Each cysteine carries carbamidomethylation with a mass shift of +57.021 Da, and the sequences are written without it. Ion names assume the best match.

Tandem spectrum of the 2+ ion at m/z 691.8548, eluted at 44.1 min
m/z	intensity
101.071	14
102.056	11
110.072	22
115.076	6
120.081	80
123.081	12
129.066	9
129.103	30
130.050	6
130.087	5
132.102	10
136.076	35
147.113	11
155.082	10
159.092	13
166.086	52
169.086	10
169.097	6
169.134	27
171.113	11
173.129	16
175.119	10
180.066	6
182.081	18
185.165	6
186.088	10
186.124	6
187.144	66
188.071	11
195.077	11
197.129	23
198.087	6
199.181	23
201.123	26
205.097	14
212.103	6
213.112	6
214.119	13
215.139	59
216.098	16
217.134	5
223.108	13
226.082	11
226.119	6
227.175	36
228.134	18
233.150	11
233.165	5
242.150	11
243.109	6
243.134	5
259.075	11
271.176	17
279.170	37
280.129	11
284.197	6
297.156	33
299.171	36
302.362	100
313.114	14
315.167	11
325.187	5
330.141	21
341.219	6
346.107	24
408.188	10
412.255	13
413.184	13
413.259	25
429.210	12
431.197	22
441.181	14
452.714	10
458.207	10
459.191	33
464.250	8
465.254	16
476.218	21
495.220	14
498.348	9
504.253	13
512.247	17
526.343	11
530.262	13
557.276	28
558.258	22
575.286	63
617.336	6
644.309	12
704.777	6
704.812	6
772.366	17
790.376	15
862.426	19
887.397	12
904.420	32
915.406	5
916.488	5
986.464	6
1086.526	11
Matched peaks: {"166.086": "y1", "279.170": "y2", "476.218": "b4", "575.286": "b5", "790.376": "b7", "904.420": "b8", "212.103": "b2-CH4SO", "259.075": "b2-NH3", "346.107": "b3-NH3", "458.207": "b4-H2O", "459.191": "b4-NH3", "557.276": "b5-H2O", "558.258": "b5-NH3", "644.309": "b6-H2O", "772.366": "b7-H2O", "887.397": "b8-NH3", "986.464": "b9-NH3", "1086.526": "b10-H2O", "101.071": "a1", "297.156": "internal-VSQ-H2O", "315.167": "internal-VSQ", "330.141": "internal-SQN", "429.210": "internal-VSQN", "120.081": "Imm-F"}
Leading candidate: QM[+15.9949]SLVSQNVTLF
ID confidence: secure, 99%
Organism: Legionella pneumophila | Precursor neutral mass: 1381.695 Da | Termini: one end was not made by the enzyme | Order not shown by the fragments: Q1-L4, S6-Q7, V9-T10

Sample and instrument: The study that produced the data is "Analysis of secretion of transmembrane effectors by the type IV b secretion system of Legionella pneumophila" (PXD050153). Material from Legionella pneumophila was analysed. The study asks how transmembrane-domain effectors of Legionella pneumophila are secreted by the type IVb (Dot/Icm) secretion system. Bacterial crude membranes were separated on a sucrose density gradient into 12 fractions, and fractions were analysed by in-gel digestion and LC-MS/MS to profile effector localisation. Some inner membrane samples were urea-extracted before analysis. The peptides result from digestion with trypsin. MS instrument: Q Exactive | fragmentation: HCD.